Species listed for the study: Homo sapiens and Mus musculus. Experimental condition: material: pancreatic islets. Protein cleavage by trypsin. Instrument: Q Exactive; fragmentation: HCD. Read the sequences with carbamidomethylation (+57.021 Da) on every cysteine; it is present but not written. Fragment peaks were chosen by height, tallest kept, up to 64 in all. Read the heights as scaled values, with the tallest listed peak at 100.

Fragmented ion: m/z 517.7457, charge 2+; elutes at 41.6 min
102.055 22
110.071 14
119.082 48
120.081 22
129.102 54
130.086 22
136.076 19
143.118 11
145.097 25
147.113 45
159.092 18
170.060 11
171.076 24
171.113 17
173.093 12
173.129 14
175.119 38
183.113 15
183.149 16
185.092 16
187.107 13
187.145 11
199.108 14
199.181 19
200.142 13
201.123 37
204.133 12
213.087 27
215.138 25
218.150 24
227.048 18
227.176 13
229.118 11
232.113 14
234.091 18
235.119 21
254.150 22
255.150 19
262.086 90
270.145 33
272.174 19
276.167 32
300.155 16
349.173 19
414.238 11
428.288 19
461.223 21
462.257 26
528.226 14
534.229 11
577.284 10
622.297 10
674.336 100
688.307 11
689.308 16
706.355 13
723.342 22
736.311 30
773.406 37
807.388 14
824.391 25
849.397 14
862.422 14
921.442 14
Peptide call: TCVPDLSDK
Confidence: secure, 99%
Modified residues: only the fixed ones
Precursor mass error: +1.8 ppm
Share of listed intensity explained: 29%
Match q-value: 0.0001
Source protein: Diacylglycerol kinase alpha (DGKA, P23743)
Species: Homo sapiens
Observed mass: 1033.477 Da
Fragment matches: {"y6": 674.336, "b2": 262.086, "y1-H2O": 129.102, "y1": 147.113, "y7": 773.406, "y4": 462.257, "y1-NH3": 130.086, "y3": 349.173, "a2": 234.091, "y5": 577.284}